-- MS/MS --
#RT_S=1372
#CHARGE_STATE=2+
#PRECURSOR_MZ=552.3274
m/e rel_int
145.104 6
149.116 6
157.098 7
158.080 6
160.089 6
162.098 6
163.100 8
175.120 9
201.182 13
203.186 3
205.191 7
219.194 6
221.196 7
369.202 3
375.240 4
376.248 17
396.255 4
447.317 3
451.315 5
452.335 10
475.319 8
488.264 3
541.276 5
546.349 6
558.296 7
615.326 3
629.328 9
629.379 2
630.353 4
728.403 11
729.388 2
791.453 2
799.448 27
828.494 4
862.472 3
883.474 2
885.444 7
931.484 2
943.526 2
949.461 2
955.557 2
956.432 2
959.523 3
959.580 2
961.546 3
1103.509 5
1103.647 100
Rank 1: [+304.2054]-AVAPGGATR (0.99)
Chemical formula: C40[13C]7H82N15[15N]O14
Theoretical neutral mass: 1102.6402 Da
Share of listed intensity explained: 50%
Bonds covered: 5 of 8
Protein match: E3 ubiquitin-protein ligase UBR4 (UBR4, Q5T4S7)
Location: 5070-5078
Species: Homo sapiens
Precursor neutral mass: 1102.640 Da
Residues whose order the peaks leave open: P4-A7
Interpreted peaks: prec at 1103.647 | b1 at 376.248 | y8 at 728.403 | y7 at 629.328 | y1 at 175.120 | b2 at 475.319 | y6 at 558.296 | b3 at 546.349 | y6-NH3 at 541.276 | b7 at 828.494 | a2 at 447.317

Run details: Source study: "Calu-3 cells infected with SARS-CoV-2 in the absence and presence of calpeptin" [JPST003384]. Sample organism: Homo sapiens. Conditions of this sample: strain: Calu-3; material: cells. Proteolysis: trypsin. Spectrometer: TripleTOF 5600.